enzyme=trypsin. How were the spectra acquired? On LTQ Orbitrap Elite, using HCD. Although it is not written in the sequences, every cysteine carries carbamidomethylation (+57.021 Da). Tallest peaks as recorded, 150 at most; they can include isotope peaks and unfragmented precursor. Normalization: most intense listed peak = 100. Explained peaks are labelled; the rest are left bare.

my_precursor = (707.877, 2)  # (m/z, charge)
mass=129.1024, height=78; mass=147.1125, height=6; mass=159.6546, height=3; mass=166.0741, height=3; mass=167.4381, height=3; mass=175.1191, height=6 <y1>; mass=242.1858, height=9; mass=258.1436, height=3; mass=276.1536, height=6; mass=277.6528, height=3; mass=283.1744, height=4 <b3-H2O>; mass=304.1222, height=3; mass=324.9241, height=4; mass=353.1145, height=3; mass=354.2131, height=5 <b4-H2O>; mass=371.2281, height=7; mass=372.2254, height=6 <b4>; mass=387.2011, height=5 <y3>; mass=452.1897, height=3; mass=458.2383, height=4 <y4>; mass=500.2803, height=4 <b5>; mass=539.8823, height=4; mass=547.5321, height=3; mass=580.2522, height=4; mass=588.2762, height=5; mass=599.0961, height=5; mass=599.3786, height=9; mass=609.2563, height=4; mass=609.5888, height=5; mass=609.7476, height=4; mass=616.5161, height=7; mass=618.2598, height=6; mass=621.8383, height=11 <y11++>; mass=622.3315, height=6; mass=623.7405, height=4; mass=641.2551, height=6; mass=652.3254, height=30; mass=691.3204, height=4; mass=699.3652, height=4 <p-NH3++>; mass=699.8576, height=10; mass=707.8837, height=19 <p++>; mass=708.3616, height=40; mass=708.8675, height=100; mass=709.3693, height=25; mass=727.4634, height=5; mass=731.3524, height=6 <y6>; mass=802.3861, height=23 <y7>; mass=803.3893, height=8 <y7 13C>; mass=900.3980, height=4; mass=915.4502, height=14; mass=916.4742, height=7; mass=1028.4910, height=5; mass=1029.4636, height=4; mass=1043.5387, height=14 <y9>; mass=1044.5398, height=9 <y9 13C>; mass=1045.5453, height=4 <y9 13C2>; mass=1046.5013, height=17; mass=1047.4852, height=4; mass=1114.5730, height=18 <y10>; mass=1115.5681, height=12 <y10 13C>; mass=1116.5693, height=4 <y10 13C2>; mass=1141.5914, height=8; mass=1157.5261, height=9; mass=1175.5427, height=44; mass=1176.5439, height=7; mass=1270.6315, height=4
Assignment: ATKAQIACLAPDR
Conf.: near certain, 99%
Molecular formula: C59H103N19O19S
Calculated monoisotopic mass: 1413.7398 Da
Cleavages seen: 9 of 12
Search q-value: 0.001
Neutral mass: 1413.739 Da